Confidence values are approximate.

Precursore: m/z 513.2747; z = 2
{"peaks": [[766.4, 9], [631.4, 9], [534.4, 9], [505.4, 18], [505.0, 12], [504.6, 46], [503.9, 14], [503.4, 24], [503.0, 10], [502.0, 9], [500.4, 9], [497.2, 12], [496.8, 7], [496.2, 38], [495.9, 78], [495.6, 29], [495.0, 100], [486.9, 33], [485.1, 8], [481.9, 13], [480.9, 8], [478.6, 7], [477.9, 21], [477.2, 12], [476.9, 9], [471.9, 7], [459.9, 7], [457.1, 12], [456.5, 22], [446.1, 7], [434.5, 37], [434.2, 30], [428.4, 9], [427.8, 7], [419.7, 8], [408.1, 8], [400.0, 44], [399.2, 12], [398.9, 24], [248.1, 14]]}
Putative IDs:
#1 SAHVQELNK (good, 90%)
Calculated monoisotopic mass: 1024.5302 Da
Error: +4.6 ppm
Matched intensity: 15%
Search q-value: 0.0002
Ion assignments:
| m/z | ion |
|---|---|
| 503.4 | y4 |
| 631.4 | y5 |
| 434.5 | y7²⁺ |
| 504.6 | prec-H2O²⁺ |

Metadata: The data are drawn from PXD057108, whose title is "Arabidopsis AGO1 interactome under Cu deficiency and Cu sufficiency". The sample was sourced from Arabidopsis thaliana. Experimental condition: strain: Col-0; material: seedlings; time: 12 days growth; extract: Strep-Tactin affinity purification of TST-AGO1 complexes. Protein cleavage by trypsin. Instrument used: Orbitrap Fusion. Fragmentation used: CID. MS2 resolution: low (0.5 m/z tolerance).